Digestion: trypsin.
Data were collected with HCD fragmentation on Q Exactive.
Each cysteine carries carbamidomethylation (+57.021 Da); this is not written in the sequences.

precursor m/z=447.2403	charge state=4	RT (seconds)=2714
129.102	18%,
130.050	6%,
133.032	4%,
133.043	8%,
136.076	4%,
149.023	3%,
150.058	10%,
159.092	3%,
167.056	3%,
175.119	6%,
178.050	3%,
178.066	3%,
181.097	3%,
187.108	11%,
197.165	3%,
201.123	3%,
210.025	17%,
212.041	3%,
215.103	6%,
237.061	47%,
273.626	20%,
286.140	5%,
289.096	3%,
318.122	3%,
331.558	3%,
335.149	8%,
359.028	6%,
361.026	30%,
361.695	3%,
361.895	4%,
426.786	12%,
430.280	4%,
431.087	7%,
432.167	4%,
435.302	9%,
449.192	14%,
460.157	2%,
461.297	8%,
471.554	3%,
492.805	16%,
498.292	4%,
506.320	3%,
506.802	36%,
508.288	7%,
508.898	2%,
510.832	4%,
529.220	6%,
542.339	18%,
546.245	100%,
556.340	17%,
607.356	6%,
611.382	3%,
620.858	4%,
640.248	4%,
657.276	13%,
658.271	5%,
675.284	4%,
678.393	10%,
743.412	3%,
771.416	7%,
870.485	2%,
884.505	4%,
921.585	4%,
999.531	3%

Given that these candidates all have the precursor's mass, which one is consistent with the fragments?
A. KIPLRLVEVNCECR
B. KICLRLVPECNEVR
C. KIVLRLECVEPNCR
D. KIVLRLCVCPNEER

KIVLRLECVEPNCR, choice C. Matched fragment ions of the b and y series: 2 for A, 1 for B, 10 for C and 1 for D.

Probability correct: 99%
Matched peaks: 175.119 (y1), 335.149 (y2), 449.192 (y3), 546.245 (y4), 273.626 (y4^2+), 675.284 (y5), 426.786 (b7^2+), 506.802 (b8^2+), 556.340 (b9^2+), 620.858 (b10^2+), 318.122 (y2-NH3), 432.167 (y3-NH3), 529.220 (y4-NH3), 657.276 (y5-H2O), 498.292 (b8-NH3^2+), 133.043 (imm(C(cam)))